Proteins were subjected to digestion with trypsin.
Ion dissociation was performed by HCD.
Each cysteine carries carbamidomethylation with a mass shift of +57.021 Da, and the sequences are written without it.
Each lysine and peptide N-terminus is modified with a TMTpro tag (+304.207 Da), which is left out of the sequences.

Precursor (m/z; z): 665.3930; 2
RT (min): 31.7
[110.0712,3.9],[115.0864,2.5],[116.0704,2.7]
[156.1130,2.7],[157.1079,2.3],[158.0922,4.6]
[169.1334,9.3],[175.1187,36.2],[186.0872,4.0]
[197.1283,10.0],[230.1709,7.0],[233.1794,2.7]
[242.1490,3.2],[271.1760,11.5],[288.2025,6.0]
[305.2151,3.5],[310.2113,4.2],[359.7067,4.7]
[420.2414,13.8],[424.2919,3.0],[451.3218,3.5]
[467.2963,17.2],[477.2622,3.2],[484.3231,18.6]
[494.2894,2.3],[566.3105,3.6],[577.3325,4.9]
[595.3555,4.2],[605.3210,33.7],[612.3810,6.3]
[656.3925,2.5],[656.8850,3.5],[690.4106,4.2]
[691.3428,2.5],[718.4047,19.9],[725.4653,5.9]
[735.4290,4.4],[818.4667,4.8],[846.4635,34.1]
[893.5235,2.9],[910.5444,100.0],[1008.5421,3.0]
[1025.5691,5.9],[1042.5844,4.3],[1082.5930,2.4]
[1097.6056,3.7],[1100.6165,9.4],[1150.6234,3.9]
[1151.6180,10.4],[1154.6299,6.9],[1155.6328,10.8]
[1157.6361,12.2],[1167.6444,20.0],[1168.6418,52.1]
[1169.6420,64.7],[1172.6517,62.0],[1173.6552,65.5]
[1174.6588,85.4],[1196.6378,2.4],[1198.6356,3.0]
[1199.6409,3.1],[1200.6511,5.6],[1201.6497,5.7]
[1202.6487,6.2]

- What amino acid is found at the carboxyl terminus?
  Arginine, i.e. R.

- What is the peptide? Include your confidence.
  * DGQLQPVLR | 0.99

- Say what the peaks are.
  y1-H2O = 157.1079 | y1-NH3 = 158.0922 | y1 = 175.1187 | y2-NH3 = 271.1760 | y2 = 288.2025 | tag ion = 305.2151 | internal PVL = 310.2113 | b1 = 420.2414 | y4-NH3 = 467.2963 | b2 = 477.2622 | y4 = 484.3231 | y5-NH3 = 595.3555 | b3 = 605.3210 | y5 = 612.3810 | precursor-H2O++ = 656.3925 | precursor-NH3++ = 656.8850 | a4 = 690.4106 | b4 = 718.4047 | y6 = 725.4653 | a5 = 818.4667 | b5 = 846.4635 | y8-NH3 = 893.5235 | y8 = 910.5444 | b7 = 1042.5844

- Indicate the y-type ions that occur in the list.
  y1, y2, y4, y5, y6 and y8.

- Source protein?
  tRNA (34-2'-O)-methyltransferase regulator WDR6 (WDR6, Q9NNW5), residues 598 to 606.

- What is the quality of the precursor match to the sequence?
  Using the theoretical m/z of 665.3941, one obtains an error of -1.7 ppm.

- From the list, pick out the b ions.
  b1, b2, b3, b4, b5 and b7.